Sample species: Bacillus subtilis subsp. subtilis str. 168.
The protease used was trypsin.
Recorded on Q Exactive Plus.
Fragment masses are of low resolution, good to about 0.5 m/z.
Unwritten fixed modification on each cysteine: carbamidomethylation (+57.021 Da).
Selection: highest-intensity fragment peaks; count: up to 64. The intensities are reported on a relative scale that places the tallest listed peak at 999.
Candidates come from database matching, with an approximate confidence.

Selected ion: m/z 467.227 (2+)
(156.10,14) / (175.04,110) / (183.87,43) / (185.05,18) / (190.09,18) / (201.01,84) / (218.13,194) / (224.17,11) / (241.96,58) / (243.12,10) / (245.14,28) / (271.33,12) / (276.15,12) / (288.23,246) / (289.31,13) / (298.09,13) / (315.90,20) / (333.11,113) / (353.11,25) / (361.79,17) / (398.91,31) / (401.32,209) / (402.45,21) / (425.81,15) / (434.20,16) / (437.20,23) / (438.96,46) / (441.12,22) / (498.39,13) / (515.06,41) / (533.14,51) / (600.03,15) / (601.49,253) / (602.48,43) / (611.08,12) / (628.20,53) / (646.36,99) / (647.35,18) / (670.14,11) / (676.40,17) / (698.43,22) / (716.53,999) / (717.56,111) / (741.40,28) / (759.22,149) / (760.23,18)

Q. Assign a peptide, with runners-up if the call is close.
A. GCDEALLR (99%)

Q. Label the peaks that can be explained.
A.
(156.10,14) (unknown) / (175.04,110) (y1) / (183.87,43) (unknown) / (185.05,18) (unknown) / (190.09,18) (unknown) / (201.01,84) (unknown) / (218.13,194) (b2) / (224.17,11) (unknown) / (241.96,58) (unknown) / (243.12,10) (unknown) / (245.14,28) (unknown) / (271.33,12) (unknown) / (276.15,12) (unknown) / (288.23,246) (y2) / (289.31,13) (unknown) / (298.09,13) (unknown) / (315.90,20) (unknown) / (333.11,113) (b3) / (353.11,25) (unknown) / (361.79,17) (unknown) / (398.91,31) (unknown) / (401.32,209) (y3) / (402.45,21) (y3 iso1) / (425.81,15) (unknown) / (434.20,16) (unknown) / (437.20,23) (unknown) / (438.96,46) (y7 2+) / (441.12,22) (unknown) / (498.39,13) (unknown) / (515.06,41) (b5-H2O) / (533.14,51) (b5) / (600.03,15) (unknown) / (601.49,253) (y5) / (602.48,43) (y5 iso1) / (611.08,12) (unknown) / (628.20,53) (b6-H2O) / (646.36,99) (b6) / (647.35,18) (b6 iso1) / (670.14,11) (unknown) / (676.40,17) (unknown) / (698.43,22) (y6-H2O) / (716.53,999) (y6) / (717.56,111) (y6 iso1) / (741.40,28) (b7-H2O) / (759.22,149) (b7) / (760.23,18) (b7 iso1)

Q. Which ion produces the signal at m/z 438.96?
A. The signal at m/z 438.96 is annotated y7 2+: the last 7 residues (CDEALLR), charge 2+.

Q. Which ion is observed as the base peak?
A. m/z: 716.53 | Ion: y6 | Description: the last 6 residues (DEALLR), charge 1+

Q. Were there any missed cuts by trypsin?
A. No.